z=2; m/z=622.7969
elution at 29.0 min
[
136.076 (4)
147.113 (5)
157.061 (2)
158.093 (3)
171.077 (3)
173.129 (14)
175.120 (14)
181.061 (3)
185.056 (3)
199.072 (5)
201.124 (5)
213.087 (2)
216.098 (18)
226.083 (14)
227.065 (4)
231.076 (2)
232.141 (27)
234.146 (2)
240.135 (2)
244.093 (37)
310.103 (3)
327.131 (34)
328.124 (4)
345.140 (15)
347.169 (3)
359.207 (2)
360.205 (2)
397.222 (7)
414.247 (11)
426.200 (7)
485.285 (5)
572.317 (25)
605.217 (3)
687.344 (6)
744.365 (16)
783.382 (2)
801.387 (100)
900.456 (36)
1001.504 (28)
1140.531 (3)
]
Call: NETVGGDSAPAAR
Conf.: 0.99
PTMs: none | Calculated mass: 1243.5793 Da | Matched intensity: 83% | Protein: Sec13-like protein (732957, Q1HPY4) | Protein positions: 345-357
Identified fragments:
  175.120 y1
  414.247 y4
  485.285 y5
  572.317 y6
  687.344 y7
  744.365 y8
  801.387 y9
  900.456 y10
  1001.504 y11
  244.093 b2
  345.140 b3
  158.093 y1-NH3
  397.222 y4-NH3
  783.382 y9-H2O
  226.083 b2-H2O
  227.065 b2-NH3
  327.131 b3-H2O
  426.200 b4-H2O
  216.098 a2
  173.129 internal TV-CO
  201.124 internal TV
  240.135 internal APA

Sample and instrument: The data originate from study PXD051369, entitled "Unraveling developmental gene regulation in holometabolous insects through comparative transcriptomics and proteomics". This sample is of Bombyx mori origin. Recorded for this sample: material: whole animal; time: pupa, day 3 post-pupation; stage: pupa. The peptides result from digestion with trypsin. Recorded with HCD fragmentation (instrument: Orbitrap Exploris 480).